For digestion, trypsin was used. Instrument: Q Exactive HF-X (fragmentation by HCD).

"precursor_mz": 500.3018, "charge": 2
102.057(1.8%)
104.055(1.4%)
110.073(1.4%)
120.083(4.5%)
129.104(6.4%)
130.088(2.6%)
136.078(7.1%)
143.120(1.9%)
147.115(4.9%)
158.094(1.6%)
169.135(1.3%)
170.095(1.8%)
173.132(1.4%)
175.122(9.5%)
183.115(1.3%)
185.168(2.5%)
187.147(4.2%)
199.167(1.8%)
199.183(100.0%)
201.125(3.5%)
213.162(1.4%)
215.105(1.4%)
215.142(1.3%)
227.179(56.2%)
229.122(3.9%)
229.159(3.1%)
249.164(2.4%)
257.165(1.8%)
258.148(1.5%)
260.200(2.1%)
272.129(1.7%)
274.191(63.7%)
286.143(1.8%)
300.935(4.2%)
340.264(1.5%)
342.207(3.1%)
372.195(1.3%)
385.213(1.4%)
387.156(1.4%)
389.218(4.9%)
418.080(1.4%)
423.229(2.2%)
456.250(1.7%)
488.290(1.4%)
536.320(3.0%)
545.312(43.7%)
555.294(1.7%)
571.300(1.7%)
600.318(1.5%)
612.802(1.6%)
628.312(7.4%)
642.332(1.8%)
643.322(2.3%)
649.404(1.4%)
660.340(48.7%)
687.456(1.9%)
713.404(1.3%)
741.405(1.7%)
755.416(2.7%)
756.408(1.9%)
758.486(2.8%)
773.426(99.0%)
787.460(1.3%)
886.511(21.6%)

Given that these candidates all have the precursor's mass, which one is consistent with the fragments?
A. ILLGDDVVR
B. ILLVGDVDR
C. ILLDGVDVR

Which one? C, ILLDGVDVR. Number of matched b and y ions: 8 for A, 7 for B and 10 for C.

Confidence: 0.99
Annotation:
158.094 → y1-NH3
175.122 → y1
199.183 → a2
201.125 → LD-CO internal
215.105 → VD internal
227.179 → b2
229.122 → LD internal
257.165 → y2-NH3
272.129 → DGV internal
274.191 → y2
286.143 → LDG internal
340.264 → b3
342.207 → LLD internal
372.195 → y3-NH3
385.213 → LDGV internal
387.156 → DGVD internal
389.218 → y3
488.290 → y4
545.312 → y5
642.332 → y6-H2O
660.340 → y6
755.416 → y7-H2O
773.426 → y7
886.511 → y8